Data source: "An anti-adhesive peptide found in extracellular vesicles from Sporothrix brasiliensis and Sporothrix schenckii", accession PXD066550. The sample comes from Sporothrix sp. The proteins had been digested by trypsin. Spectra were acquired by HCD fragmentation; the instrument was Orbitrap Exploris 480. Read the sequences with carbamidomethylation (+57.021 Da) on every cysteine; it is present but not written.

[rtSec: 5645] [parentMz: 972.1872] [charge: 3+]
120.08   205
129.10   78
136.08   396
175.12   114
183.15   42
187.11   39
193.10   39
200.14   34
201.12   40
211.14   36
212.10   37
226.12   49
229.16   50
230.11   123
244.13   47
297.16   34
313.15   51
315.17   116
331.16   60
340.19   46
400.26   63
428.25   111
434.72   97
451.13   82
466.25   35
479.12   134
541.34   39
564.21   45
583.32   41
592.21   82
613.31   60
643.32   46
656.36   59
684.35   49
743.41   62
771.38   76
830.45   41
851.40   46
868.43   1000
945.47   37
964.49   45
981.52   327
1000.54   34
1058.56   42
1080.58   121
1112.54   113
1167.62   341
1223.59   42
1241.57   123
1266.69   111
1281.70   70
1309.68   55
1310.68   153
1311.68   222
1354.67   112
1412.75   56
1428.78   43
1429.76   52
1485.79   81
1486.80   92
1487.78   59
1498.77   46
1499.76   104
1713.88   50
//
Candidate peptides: {"ISNILDKPLESAFGYVSVLPGAFSAYR": 0.99}
Mods: none; Intensity explained: 63%; Cleavages seen: 16 of 26; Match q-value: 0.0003
Explained peaks: y1 = 175.12 | y5 = 643.32 | y7 = 771.38 | y8 = 868.43 | y8^2+ = 434.72 | y9 = 981.52 | y10 = 1080.58 | y11 = 1167.62 | y12 = 1266.69 | y13 = 1429.76 | b2 = 201.12 | b3 = 315.17 | b4 = 428.25 | b5 = 541.34 | b6 = 656.36 | b12 = 1281.70 | b13 = 1428.78 | b14 = 1485.79 | b14^2+ = 743.41 | y8-17 = 851.40 | y9-17 = 964.49 | b3-18 = 297.16 | a4 = 400.26 | internal PL-28 = 183.15 | internal VS = 187.11 | internal PL = 211.14 | internal PGA = 226.12 | internal DK = 244.13 | Imm-F = 120.08 | Imm-Y = 136.08 | b14 iso1 = 1486.80